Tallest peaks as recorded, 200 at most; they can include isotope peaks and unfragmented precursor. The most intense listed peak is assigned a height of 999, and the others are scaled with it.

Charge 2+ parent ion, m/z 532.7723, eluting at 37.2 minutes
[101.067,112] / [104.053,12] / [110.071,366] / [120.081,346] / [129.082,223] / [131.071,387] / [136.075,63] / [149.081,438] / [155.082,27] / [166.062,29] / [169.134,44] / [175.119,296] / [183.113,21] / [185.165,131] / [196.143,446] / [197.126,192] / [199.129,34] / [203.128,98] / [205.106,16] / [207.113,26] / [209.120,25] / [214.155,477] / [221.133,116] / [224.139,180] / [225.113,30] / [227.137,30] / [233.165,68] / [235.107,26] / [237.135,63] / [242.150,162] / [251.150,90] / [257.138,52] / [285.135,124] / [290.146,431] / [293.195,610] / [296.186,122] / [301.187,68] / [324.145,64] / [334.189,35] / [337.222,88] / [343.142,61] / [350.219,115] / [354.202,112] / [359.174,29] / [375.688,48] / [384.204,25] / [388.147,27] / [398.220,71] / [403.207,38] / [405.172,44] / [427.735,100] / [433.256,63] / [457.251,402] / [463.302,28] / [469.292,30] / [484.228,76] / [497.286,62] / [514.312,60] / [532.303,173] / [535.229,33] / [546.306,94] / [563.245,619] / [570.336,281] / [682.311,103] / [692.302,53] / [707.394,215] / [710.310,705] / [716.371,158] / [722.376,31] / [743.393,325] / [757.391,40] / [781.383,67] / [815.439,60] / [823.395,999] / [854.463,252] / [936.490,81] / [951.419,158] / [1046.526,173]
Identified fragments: y_1 = 175.119; y_2 = 290.146; y_3 = 405.172; y_5 = 563.245; y_6 = 710.310; y_7 = 823.395; b_2 = 242.150; y_3-NH3 = 388.147; y_6-H2O = 692.302; b_2-H2O = 224.139; b_3-H2O = 337.222; b_7-H2O = 757.391; a_2 = 214.155; F immonium = 120.081
Candidates:
  QILFSADDR [0.99]
Elemental formula: C46H73N13O16 | Share of listed intensity explained: 37% | Bonds covered: 6 of 8 | Neutral mass: 1063.530 Da

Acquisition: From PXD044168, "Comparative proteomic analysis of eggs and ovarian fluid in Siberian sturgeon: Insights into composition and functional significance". The biological source of the sample is Acipenser baerii. Comparative proteomic study of eggs and ovarian fluid collected from the same five hormonally stimulated Siberian sturgeon females in the spawning season. The aim was to characterise the protein composition of both materials and identify differentially abundant proteins and their functions. Digestion protease: trypsin. Instrument = Orbitrap Exploris 480.